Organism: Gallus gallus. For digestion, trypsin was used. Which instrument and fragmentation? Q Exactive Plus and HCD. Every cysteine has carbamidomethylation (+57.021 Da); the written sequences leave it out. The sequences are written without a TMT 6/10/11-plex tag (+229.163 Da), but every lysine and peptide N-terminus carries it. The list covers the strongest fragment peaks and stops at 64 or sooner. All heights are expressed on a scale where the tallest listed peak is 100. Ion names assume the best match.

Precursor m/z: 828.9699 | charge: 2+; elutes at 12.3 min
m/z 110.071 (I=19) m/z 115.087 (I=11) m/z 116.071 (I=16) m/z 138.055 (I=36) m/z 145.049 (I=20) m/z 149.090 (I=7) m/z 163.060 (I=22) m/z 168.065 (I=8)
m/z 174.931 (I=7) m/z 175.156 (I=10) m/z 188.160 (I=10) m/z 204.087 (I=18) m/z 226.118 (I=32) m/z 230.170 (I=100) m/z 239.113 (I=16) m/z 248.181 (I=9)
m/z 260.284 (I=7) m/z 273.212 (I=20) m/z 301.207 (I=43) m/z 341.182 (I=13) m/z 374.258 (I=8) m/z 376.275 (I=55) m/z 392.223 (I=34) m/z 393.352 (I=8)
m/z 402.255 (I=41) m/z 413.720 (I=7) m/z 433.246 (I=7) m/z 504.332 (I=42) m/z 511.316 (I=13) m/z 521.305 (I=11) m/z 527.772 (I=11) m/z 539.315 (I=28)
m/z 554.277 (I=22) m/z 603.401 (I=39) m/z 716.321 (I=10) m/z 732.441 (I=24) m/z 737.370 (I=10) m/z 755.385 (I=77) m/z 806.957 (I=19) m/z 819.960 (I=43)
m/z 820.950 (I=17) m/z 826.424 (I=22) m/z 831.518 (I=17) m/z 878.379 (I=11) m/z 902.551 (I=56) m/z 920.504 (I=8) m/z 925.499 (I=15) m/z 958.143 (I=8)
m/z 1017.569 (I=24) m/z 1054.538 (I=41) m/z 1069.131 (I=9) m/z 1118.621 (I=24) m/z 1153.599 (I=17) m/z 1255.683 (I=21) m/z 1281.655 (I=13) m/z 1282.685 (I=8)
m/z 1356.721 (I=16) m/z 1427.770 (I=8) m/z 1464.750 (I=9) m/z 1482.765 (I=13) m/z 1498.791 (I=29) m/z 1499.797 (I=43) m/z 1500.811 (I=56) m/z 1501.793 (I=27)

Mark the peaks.
y1 = 376.275, y2 = 504.332, y3 = 603.401, y4 = 732.441, y5 = 831.518, y6 = 902.551, y7 = 1017.569, y8 = 1118.621, y9 = 1255.683, y10 = 1356.721, b1 = 301.207, b2 = 402.255, b3 = 539.315, b5 = 755.385, b6 = 826.424, b6++ = 413.720, b7 = 925.499, b8 = 1054.538, b8++ = 527.772, b9 = 1153.599, b10 = 1281.655, b3-H2O = 521.305, b5-H2O = 737.370, a1 = 273.212, a2 = 374.258, a3 = 511.316, prec-H2O++ = 819.960, int. TH = 239.113, imm. H = 110.071, whole tag = 230.170

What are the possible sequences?
ATHTDAVEVQK [very strong]

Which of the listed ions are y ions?
y1, y2, y3, y4, y5, y6, y7, y8, y9 and y10.

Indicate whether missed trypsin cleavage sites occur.
The peptide contains none.